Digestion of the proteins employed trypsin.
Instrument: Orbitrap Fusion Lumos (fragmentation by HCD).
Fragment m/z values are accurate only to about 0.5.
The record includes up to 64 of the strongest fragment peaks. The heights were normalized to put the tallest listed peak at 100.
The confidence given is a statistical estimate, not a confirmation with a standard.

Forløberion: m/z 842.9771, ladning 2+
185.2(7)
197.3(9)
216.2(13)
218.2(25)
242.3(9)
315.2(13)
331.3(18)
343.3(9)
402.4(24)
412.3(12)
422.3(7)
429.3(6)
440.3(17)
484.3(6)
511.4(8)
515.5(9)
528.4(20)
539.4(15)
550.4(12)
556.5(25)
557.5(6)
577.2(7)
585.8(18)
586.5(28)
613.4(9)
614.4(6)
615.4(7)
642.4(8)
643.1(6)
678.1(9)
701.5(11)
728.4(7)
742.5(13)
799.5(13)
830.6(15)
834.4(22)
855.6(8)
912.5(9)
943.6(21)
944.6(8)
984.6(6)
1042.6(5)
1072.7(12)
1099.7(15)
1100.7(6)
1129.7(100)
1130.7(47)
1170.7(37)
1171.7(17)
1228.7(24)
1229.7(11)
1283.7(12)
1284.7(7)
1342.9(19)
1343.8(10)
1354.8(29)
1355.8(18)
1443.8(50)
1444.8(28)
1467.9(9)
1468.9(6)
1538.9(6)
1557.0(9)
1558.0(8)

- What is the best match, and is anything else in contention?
    KITNVGELEDALALAK (prob. 99%)

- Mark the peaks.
  y(11) at 1129.7 | y(14) at 1443.8 | y(11) iso1 at 1130.7 | b(11) at 1170.7 | b(13) at 1354.8 | y(14) iso1 at 1444.8 | y(6) at 586.5 | y(2) at 218.2 | b(5) at 556.5 | y(12) at 1228.7 | y(4) at 402.4 | y(9) at 943.6 | a(5) at 528.4 | y(13) at 1342.9 | y(3) at 331.3 | b(13) iso1 at 1355.8 | b(11) iso1 at 1171.7 | b(4)-NH3 at 440.3 | b(10) at 1099.7 | b(5)-NH3 at 539.4 | y(8) at 830.6 | a(3) at 315.2 | b(7) at 742.5 | b(12) at 1283.7 | y(10) at 1072.7 | b(10)^2+ at 550.4 | y(12) iso1 at 1229.7 | y(7) at 701.5 | y(13) iso1 at 1343.8 | y(5) at 515.5 | b(6) at 613.4 | b(14) at 1467.9 | y(15) at 1557.0 | b(3) at 343.3 | b(13)^2+ at 678.1 | b(2) at 242.3 | b(8) at 855.6 | y(15) iso1 at 1558.0 | b(12)^2+ at 642.4 | y(9) iso1 at 944.6 | b(12) iso1 at 1284.7 | b(10) iso1 at 1100.7 | b(14) iso1 at 1468.9 | b(9) at 984.6 | b(5) iso1 at 557.5 | a(4) at 429.3

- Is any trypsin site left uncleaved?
  1, namely after K1.

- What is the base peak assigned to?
  m/z 1129.7 is y(11): the last 11 residues (GELEDALALAK), charge 1+.

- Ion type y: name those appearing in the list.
  y2, y3, y4, y5, y6, y7, y8, y9, y10, y11, y12, y13, y14 and y15.

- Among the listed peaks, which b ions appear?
  b2, b3, b5, b6, b7, b8, b9, b10, b11, b12, b13 and b14.